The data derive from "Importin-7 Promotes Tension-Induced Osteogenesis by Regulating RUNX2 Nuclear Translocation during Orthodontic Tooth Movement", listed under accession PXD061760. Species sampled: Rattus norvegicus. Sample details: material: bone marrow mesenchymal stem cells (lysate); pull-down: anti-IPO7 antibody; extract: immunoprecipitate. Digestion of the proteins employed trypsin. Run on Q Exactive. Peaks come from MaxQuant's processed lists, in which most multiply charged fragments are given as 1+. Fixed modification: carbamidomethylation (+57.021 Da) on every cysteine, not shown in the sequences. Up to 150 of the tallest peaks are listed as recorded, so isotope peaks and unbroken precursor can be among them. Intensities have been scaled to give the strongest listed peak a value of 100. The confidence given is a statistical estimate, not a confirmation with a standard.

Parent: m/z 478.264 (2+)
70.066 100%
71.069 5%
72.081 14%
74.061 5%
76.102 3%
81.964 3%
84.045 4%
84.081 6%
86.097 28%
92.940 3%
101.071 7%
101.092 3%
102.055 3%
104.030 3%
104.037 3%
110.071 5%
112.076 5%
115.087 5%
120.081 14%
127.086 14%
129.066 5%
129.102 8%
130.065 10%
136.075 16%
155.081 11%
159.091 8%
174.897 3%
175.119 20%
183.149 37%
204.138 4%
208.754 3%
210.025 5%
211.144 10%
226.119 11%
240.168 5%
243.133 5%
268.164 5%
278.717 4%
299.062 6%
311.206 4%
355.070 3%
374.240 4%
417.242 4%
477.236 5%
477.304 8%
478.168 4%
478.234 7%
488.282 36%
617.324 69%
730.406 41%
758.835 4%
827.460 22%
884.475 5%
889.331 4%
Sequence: AGPLEALER
Probability correct: 99%
Modifications: none | Theoretical neutral mass: 954.5134 Da | Explained intensity: 70% | Observed mass: 954.513 Da | Residues the ladder does not order: L7-E8
Peaks accounted for: 175.119 is y_1 +R, 417.242 is y_3 +LE, 488.282 is y_4 +A, 617.324 is y_5 +E, 730.406 is y_6 +L, 827.460 is y_7 +P, 884.475 is y_8 +G, 129.066 is b_2 +AG, 226.119 is b_3 +P, 101.071 is a_2, 127.086 is internal GP-CO, 155.081 is internal GP, 183.149 is internal PL-CO, 211.144 is internal PL, 243.133 is internal LE, 268.164 is internal GPL, 70.066 is imm. P, 84.045 is imm. E-H2O, 86.097 is imm. L/I, 102.055 is imm. E, 71.069 is imm. P M+1